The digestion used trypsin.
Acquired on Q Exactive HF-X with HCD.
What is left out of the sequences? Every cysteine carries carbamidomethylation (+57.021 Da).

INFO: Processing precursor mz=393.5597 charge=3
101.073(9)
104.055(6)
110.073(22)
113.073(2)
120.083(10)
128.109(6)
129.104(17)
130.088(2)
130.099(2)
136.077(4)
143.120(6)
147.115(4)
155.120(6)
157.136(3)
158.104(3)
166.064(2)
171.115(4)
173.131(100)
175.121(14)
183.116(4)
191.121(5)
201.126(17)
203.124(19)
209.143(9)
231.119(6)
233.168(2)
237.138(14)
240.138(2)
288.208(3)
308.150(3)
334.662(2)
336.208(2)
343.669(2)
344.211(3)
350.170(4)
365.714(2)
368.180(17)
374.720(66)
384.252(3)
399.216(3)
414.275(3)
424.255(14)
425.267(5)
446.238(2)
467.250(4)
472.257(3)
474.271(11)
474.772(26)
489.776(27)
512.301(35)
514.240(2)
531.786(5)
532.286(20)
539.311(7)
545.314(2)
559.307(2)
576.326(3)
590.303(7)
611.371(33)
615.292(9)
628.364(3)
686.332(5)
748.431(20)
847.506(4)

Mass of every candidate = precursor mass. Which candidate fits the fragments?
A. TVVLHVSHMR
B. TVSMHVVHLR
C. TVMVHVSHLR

(C)

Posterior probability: 99%
Assigned peaks:
a2: 173.131
y6++: 374.720
y4: 512.301
y5: 611.371
y8++: 489.776
imm. H: 110.073
y6: 748.431
internal VM-CO: 203.124
b2: 201.126
internal MVH: 368.180
y1: 175.121
internal VH: 237.138
y7++: 424.255
internal VH-CO: 209.143
y9++: 539.311
imm. M: 104.055
internal VM: 231.119
y3: 425.267
b2-H2O: 183.116
internal VMVH: 467.250
y7: 847.506
y2: 288.208
y6-H2O++: 365.714
b8++: 446.238
internal VHV: 336.208